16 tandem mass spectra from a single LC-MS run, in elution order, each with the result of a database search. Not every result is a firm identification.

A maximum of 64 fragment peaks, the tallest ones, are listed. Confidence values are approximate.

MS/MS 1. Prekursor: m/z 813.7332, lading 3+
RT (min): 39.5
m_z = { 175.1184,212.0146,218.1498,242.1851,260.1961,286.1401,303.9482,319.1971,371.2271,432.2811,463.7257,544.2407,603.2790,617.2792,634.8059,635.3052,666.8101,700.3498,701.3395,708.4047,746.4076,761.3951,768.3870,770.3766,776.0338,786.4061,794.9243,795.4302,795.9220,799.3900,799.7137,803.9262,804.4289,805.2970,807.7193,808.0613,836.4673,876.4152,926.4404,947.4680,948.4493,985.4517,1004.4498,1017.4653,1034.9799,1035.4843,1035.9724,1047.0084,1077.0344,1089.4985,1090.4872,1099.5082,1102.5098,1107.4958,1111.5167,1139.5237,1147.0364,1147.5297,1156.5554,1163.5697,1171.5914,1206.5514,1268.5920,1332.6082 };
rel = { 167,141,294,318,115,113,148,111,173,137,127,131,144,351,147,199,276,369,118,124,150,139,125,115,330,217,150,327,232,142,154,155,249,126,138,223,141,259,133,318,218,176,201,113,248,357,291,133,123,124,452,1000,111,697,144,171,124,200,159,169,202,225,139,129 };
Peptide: IKEVTERAEDEEEINAELTAK, carrying a sodium ion in place of a proton (+21.982 Da) at an undetermined site
Assignment confidence: 0.90
Lower-ranked matches: none
Fragment matches:
y2+ 218.1498
b2+ 242.1851
y3+ 319.1971
b3+ 371.2271
y4+ 432.2811
y11++ 634.8059
y11++ 13C 635.3052
y7+ 746.4076
y20+++ 776.0338
precursor-H2O+++ 807.7193
precursor-NH3+++ 808.0613
y17++ 985.4517
b17++ 1004.4498
y18++ 1034.9799
y18++ 13C 1035.4843
y19-H2O++ 1090.4872
y19++ 1099.5082
b19-H2O++ 1102.5098
b19++ 1111.5167
b20++ 1147.0364
b20++ 13C 1147.5297
y20++ 1163.5697
b10+ 1171.5914
y11+ 1268.5920

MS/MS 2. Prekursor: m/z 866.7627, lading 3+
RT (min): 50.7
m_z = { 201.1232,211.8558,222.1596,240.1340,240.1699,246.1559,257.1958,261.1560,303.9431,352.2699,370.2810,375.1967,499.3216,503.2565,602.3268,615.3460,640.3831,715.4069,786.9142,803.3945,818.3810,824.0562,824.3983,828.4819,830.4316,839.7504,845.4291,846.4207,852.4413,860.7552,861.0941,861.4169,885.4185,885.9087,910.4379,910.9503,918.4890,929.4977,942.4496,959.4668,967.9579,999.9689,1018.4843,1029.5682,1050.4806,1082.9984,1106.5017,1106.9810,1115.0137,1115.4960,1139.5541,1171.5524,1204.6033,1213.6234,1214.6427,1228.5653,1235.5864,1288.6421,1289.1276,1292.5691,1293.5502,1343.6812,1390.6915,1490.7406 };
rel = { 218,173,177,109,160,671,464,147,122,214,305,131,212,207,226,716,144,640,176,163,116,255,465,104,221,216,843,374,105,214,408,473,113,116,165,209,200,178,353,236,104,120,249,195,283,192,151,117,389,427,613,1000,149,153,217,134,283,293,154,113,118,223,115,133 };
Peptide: KKLETDISQIQGEM[Oxidation]EDIVQEAR, carrying a sodium ion in place of a proton (+21.982 Da) at an undetermined site
Assignment confidence: 0.90
Lower-ranked matches: none
Fragment matches:
IS internal 201.1232
b2-NH3+ 240.1699
y2+ 246.1559
b2+ 257.1958
b3-H2O+ 352.2699
b3+ 370.2810
y3+ 375.1967
b4+ 499.3216
y4+ 503.2565
y5+ 602.3268
b6+ 715.4069
b7+ 828.4819
y7+ 830.4316
precursor-CH4SO+++ 845.4291
precursor-H2O+++ 860.7552
precursor-NH3+++ 861.0941
y15++ 885.9087
b16++ 942.4496
y8+ 959.4668
y17-CH4SO++ 967.9579
y17++ 999.9689
y18-CH4SO++ 1018.4843
y18++ 1050.4806
y19-CH4SO++ 1082.9984
y9+ 1106.5017
y19++ 1115.0137
y20++ 1171.5524
y21++ 1235.5864

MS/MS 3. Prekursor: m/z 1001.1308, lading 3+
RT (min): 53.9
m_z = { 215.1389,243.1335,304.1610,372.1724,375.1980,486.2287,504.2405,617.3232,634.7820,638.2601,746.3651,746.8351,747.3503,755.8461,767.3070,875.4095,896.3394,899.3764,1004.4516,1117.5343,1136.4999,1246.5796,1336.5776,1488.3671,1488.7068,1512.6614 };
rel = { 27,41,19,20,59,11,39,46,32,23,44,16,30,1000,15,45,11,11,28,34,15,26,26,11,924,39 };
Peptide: unidentified

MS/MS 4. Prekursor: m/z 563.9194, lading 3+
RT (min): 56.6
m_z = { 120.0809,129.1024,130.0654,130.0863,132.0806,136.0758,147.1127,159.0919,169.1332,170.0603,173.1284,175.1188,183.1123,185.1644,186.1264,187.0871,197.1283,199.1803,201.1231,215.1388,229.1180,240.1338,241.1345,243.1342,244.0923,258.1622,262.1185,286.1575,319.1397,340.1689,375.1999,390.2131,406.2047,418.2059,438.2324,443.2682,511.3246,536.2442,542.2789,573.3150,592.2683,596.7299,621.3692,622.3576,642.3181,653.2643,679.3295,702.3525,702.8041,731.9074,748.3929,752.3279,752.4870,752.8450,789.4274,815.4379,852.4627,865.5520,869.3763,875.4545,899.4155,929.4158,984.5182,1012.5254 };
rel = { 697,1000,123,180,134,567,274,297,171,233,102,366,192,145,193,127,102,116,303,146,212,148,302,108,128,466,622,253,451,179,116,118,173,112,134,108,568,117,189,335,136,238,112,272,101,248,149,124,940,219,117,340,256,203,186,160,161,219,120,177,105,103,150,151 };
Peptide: WVVIGDENYGEGSSR with a sodium ion in place of a proton (+21.982 Da) (unlocalised)
Assignment confidence: 0.90
Lower-ranked matches: none
Protein match: Aconitate hydratase, mitochondrial (Aco2, Q99KI0)
Fragment matches:
imm. Y 136.0758
imm. W 159.0919
y1+ 175.1188
GEG internal 244.0923
a2+ 258.1622
b2+ 286.1575
y4+ 406.2047
y6+ 592.2683
y11++ 596.7299
y12++ 653.2643
y13++ 702.8041
y8+ 869.3763

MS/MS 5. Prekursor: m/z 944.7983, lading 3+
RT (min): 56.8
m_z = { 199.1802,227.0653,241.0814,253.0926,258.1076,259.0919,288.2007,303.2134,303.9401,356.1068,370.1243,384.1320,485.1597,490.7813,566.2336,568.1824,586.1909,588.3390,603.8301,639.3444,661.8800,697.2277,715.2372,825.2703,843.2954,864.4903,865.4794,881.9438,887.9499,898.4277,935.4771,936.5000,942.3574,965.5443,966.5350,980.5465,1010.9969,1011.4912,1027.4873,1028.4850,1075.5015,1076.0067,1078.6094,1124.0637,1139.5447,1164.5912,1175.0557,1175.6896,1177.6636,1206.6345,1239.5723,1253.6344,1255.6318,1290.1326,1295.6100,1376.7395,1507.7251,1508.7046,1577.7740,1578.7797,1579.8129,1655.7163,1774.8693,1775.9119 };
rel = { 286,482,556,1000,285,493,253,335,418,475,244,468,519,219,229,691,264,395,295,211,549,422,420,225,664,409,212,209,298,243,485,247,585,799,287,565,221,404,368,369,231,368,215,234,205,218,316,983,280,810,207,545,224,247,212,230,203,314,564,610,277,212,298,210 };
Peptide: DHMTVSWKAPADDGGSPITGYLVEKR via the M+2 peak
Assignment confidence: 0.90
Lower-ranked matches: none
Molecular formula: C124H192N34O40S
Explained intensity: 26%
Protein match: Titin (Ttn, A2ASS6)
Order taken from the database: D1-H2, T4-V5, S6-A9, P10-D13, G14-S16, G20-E24, K25-R26
Fragment matches:
b2+ 253.0926
y2+ 303.2134
b3+ 384.1320
b5-H2O+ 566.2336
y10++ 588.3390
y7+ 864.4903
y17++ 887.9499
y8+ 965.5443
y9+ 1078.6094
y21++ 1124.0637
y22-H2O++ 1164.5912
y10+ 1175.6896
y13+ 1376.7395
b16+ 1655.7163
y17+ 1774.8693

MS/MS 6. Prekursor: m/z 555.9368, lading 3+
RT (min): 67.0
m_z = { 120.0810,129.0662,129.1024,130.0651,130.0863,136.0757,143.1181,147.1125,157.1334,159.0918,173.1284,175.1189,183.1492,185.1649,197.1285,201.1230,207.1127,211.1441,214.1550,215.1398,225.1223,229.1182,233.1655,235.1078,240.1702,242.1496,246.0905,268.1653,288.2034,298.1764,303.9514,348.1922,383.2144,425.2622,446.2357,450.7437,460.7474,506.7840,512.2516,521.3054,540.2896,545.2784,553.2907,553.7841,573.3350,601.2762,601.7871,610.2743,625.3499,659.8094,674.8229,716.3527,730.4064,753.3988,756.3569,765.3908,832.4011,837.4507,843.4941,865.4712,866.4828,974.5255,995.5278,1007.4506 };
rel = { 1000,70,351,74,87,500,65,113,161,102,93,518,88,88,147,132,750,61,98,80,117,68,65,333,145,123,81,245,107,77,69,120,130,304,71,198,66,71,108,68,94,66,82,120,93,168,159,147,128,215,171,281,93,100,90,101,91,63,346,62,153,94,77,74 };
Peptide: SFLVWVNEEDHLR, carrying a sodium ion in place of a proton (+21.982 Da) at an undetermined site
Assignment confidence: 0.90
Lower-ranked matches: none
Protein match: Creatine kinase M-type (Ckm, P07310)
Fragment matches:
imm. F 120.0810
imm. W 159.0918
y1+ 175.1189
a2+ 207.1127
b2+ 235.1078
y2+ 288.2034
b3+ 348.1922
y3+ 425.2622
y4+ 540.2896
y9-H2O++ 601.2762
y9++ 610.2743
y10++ 659.8094
y11++ 716.3527

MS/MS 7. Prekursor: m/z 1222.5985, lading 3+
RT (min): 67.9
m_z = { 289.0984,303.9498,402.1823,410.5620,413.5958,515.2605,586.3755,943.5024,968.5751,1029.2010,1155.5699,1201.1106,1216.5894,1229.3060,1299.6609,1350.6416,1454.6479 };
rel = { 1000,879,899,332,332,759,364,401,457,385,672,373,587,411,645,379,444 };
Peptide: C[Carbamidomethyl]QILVSDIDYKHPLHEWTC[Carbamidomethyl]LPDQNDVIQAR via the M+2 peak
Assignment confidence: 0.60
Lower-ranked matches: another sequence or form (confidence 0.40)
Fragment matches:
b2+ 289.0984
b3+ 402.1823
b4+ 515.2605
y5+ 586.3755
y8+ 943.5024
y10+ 1155.5699

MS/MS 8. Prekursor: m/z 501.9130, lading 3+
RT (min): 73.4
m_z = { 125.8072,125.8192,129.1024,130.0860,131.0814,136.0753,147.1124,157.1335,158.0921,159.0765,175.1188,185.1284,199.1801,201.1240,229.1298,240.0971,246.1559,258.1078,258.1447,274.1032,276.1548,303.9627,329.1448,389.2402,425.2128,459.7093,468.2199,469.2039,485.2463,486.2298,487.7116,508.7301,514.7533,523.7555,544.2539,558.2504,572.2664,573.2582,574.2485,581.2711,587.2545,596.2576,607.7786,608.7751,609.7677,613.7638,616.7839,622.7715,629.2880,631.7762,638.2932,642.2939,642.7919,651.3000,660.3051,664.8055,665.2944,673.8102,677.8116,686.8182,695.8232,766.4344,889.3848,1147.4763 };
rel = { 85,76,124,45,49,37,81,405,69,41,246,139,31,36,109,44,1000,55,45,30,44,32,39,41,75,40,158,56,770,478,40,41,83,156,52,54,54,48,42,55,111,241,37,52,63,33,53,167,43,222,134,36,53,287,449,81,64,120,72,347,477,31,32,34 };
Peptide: LASADIETYLLEK + a calcium ion in place of two protons (+37.947 Da) (site open)
Assignment confidence: 0.90
Lower-ranked matches: none
Fragment matches:
y1-H2O+ 129.1024
y1-NH3+ 130.0860
imm. Y 136.0753
y1+ 147.1124
a2+ 157.1335
b2+ 185.1284
y2-H2O+ 258.1447
y2+ 276.1548
y3+ 389.2402
y9-H2O++ 572.2664
y9++ 581.2711
y10-H2O++ 607.7786
y10++ 616.7839
y11-H2O++ 651.3000
y11++ 660.3051
y12-H2O++ 686.8182
y12++ 695.8232
y6+ 766.4344

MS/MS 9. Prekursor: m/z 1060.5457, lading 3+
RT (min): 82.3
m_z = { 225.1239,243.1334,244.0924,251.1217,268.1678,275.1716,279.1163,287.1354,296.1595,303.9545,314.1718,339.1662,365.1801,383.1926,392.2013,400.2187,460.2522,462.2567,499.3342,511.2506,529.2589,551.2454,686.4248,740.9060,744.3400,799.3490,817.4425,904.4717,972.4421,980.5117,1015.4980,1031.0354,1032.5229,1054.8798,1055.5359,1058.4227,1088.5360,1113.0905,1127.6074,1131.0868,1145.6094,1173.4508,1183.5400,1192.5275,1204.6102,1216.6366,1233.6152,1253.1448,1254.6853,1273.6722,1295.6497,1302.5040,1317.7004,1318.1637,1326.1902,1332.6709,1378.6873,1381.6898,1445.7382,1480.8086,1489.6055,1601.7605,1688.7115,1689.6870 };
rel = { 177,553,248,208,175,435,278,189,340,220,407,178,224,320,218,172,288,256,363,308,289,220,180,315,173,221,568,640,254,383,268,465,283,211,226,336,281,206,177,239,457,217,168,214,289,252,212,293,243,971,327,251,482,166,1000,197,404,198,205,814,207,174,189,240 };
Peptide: ELASQPDVDGFLVGGASLKPEFVDIINAKQ, carrying a sodium ion in place of a proton (+21.982 Da) at an undetermined site
Assignment confidence: 0.40
Lower-ranked matches: another sequence or form (confidence 0.60)
Fragment matches:
b2-H2O+ 225.1239
b2+ 243.1334
y2+ 275.1716
ASQ internal 287.1354
b3-H2O+ 296.1595
b3+ 314.1718
b4-H2O+ 383.1926
LASQ internal 400.2187
y4+ 460.2522
b5-H2O+ 511.2506
b5+ 529.2589
y6+ 686.4248
precursor-NH3+++ 1054.8798
y11+ 1273.6722
b25-NH3++ 1295.6497
y25++ 1326.1902
y26-NH3++ 1381.6898

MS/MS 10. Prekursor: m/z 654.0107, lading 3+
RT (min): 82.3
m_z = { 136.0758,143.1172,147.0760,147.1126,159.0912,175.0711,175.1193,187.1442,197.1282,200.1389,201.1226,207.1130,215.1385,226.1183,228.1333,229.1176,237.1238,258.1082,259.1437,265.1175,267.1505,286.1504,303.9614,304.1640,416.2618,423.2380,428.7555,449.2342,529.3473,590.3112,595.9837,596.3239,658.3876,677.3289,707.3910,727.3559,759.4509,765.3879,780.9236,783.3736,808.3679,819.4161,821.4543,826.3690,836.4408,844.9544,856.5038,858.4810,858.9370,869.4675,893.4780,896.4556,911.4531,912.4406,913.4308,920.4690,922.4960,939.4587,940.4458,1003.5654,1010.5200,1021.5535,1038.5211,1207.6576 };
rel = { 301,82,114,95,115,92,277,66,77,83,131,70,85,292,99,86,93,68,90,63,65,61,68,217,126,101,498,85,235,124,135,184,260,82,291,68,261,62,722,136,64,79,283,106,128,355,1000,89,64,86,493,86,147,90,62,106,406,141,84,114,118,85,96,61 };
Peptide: no confident match

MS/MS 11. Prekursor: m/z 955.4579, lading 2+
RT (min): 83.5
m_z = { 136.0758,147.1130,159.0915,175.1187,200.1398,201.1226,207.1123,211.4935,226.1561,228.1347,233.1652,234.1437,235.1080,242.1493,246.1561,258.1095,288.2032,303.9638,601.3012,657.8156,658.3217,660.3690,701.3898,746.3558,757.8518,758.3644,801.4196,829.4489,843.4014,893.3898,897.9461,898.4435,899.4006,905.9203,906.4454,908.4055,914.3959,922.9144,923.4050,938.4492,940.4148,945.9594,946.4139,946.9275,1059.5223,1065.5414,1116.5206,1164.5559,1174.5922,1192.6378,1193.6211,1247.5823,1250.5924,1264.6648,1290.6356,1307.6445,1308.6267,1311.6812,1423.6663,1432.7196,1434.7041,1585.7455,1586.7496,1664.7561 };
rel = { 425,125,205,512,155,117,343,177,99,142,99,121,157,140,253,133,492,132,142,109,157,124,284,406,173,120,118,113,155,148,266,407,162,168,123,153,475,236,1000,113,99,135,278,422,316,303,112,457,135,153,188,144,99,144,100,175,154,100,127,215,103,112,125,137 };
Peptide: no reliable match

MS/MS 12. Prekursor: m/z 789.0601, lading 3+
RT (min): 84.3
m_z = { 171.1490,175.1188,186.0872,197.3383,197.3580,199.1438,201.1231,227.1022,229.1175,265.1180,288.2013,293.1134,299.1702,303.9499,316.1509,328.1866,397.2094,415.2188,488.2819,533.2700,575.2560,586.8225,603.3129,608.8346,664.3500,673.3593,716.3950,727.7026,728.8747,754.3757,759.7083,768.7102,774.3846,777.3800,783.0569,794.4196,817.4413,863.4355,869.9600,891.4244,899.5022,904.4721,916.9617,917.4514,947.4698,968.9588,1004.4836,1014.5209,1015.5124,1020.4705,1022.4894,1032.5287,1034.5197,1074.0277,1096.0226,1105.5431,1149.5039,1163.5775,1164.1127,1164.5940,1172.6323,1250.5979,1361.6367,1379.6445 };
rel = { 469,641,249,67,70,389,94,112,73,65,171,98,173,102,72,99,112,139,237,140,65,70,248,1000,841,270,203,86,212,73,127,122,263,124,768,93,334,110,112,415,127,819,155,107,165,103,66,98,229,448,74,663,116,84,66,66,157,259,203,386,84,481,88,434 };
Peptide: ANLLQAEIEELRATLEQTER with a calcium ion in place of two protons (+37.947 Da); the site is not settled
Assignment confidence: 0.40
Lower-ranked matches: another sequence or form (confidence 0.60)
Fragment matches:
y1+ 175.1188
b2+ 186.0872
b3+ 299.1702
ATLE internal 415.2188
y4+ 533.2700
y10++ 608.8346
y11-H2O++ 664.3500
y11++ 673.3593
y12-H2O++ 728.8747
precursor-H2O+++ 783.0569
y13++ 794.4196
b8+ 891.4244
b16++ 916.9617
y8+ 947.4698
y16-NH3++ 968.9588
b9+ 1020.4705
b18-H2O++ 1022.4894
b19++ 1096.0226
b10+ 1149.5039

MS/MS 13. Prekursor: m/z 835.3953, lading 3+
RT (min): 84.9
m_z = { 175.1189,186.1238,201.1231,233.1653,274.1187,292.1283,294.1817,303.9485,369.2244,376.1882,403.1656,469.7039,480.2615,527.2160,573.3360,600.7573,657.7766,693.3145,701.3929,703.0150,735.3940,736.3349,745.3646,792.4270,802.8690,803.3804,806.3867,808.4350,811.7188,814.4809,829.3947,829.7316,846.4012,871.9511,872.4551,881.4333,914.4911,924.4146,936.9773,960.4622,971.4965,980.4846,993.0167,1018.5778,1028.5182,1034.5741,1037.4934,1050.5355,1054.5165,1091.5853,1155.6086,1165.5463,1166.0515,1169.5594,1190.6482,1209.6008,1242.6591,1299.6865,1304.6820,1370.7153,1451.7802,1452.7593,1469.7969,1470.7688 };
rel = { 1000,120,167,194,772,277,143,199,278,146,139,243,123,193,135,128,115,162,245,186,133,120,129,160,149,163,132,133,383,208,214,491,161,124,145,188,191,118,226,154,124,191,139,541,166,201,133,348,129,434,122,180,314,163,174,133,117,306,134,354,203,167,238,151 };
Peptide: APNDFNLKDFNVGGYIQAVLDR with a calcium ion in place of two protons (+37.947 Da); the site is not settled
Assignment confidence: 0.90
Lower-ranked matches: none
Fragment matches:
y1+ 175.1189
y8-H2O++ 480.2615
b9++ 527.2160
y5+ 573.3360
b10++ 600.7573
b11++ 657.7766
y6+ 701.3929
y14++ 802.8690
y21+++ 811.7188
y7+ 814.4809
precursor-H2O+++ 829.3947
precursor-NH3+++ 829.7316
y17-H2O++ 971.4965
y17++ 980.4846
y9+ 1034.5741
y10+ 1091.5853
b21++ 1165.5463
b21++ 13C 1166.0515
y11+ 1190.6482
y12+ 1304.6820
y13+ 1451.7802

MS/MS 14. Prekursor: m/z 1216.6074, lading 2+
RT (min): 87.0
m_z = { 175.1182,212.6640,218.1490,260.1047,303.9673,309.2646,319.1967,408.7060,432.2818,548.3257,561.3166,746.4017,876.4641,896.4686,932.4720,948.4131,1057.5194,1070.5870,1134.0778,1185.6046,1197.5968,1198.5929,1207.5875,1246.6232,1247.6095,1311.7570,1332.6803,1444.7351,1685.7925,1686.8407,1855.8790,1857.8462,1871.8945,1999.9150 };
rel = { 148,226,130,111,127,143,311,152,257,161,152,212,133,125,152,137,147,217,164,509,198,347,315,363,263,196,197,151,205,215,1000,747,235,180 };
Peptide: IKELTERAEDEEEINAELTAK via the M+1 peak
Assignment confidence: 0.35
Lower-ranked matches: IKELTERAEDEEEIN[Deamidated]AELTAK (confidence 0.05); another sequence or form (confidence 0.60)
Fragment matches, taking the likeliest candidate:
y2+ 218.1490
y3+ 319.1967
y4+ 432.2818
y5+ 561.3166
y7+ 746.4017
b9+ 1070.5870
b20-H2O++ 1134.0778
b10+ 1185.6046
precursor-NH3++ 1207.5875
y11+ 1246.6232
b14+ 1685.7925
b17+ 1999.9150

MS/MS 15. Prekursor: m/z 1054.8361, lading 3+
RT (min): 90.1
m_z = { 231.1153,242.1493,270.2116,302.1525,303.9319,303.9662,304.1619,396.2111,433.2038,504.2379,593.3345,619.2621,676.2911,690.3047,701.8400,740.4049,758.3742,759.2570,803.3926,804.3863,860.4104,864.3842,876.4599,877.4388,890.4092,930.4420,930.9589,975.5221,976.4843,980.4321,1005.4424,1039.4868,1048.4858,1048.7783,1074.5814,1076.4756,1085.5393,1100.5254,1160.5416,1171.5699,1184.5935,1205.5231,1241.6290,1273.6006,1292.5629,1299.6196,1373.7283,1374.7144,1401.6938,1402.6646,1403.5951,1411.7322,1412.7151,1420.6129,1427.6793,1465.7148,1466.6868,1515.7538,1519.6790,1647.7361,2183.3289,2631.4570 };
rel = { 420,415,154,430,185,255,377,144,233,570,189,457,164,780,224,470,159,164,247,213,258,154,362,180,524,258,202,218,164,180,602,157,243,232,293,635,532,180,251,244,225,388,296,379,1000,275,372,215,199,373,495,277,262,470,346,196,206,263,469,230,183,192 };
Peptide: MVALMQEKNDLQ[Deamidated]LQVQSEADSLADAEER
Assignment confidence: 0.85
Lower-ranked matches: MVALMQEKN[Deamidated]DLQLQVQSEADSLADAEER (confidence 0.05)
Molecular formula: C130H216N36O51S2
Explained intensity: 53%
Protein match: Myosin-1 (Myh1, Q5SX40)
Order taken from the database: M1-V2, L4-D10, L11-Q12, S21-L22, E27-R28
Fragment matches, taking the likeliest candidate:
b2+ 231.1153
LQ internal 242.1493
b3+ 302.1525
y2+ 304.1619
y3+ 433.2038
y4+ 504.2379
y5+ 619.2621
y6+ 690.3047
b12++ 701.8400
b13++ 758.3742
y8+ 890.4092
y9+ 1005.4424
y10+ 1076.4756
b10+ 1160.5416
b21-H2O++ 1171.5699
y11+ 1205.5231
y12+ 1292.5629
b12+ 1402.6646
y13-NH3+ 1403.5951
y13+ 1420.6129
y26++ 1466.6868
b13+ 1515.7538
y14+ 1519.6790
y15+ 1647.7361

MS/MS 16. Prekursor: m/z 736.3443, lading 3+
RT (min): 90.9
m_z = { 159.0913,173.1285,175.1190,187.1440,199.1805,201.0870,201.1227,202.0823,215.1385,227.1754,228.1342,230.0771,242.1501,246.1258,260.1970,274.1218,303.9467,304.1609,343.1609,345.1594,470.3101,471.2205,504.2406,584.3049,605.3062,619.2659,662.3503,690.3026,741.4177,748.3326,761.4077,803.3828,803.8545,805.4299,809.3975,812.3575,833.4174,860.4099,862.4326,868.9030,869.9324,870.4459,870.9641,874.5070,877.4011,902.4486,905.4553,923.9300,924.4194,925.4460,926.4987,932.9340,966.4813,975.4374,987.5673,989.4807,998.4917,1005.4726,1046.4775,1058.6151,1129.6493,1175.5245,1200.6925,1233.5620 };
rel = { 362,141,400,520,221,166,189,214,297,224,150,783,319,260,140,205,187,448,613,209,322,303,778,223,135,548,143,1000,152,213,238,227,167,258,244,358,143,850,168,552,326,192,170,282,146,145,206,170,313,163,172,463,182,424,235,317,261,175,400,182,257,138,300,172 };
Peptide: no confident match

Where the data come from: Taxon: Mus musculus. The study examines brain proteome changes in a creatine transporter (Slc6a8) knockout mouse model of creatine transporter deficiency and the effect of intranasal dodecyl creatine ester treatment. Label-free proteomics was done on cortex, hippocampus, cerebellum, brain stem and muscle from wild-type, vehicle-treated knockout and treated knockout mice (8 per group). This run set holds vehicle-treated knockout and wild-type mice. For digestion, trypsin was used. Peptides were fragmented with HCD and the spectra were recorded on Q Exactive HF.